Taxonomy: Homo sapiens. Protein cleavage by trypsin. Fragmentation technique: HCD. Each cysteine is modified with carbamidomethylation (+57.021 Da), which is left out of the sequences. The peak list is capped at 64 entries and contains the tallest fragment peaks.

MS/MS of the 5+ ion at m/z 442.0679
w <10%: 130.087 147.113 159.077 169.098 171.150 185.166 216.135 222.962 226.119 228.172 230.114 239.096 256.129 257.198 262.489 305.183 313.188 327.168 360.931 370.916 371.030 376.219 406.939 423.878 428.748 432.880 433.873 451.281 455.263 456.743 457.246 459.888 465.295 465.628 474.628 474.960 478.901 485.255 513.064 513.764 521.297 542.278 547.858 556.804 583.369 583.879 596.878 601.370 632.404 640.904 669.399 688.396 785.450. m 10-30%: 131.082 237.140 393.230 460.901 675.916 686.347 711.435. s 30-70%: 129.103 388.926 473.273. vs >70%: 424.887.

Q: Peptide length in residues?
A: Residue count: 23.

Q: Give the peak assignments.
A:
y1 147.113
y3 305.183
y4 376.219
y5 473.273
y5^2 237.140
y6 601.370
y7 688.396
y8 785.450
y8^2 393.230
y8^3 262.489
y9^2 428.748
y12^2 521.297
y13^2 556.804
b2 159.077
b10^2 547.858
b11^2 583.369
b14^2 675.916
b15^2 711.435
b15^3 474.628
y1-18 129.103
y1-17 130.087
y5-18 455.263
a2 131.082
int ASA 230.114
int APS 256.129
int PSK 313.188
int AAPS 327.168
b15^3+i 474.960

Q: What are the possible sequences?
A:
* SAVKKKPQKVAGGAAPSKPASAK (almost certain, 99%)

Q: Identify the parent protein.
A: Nucleolar and coiled-body phosphoprotein 1 (NOLC1, Q14978), residues 488 to 510.

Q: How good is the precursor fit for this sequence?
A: That is an error of +3.3 ppm, since the calculated m/z is 442.0664.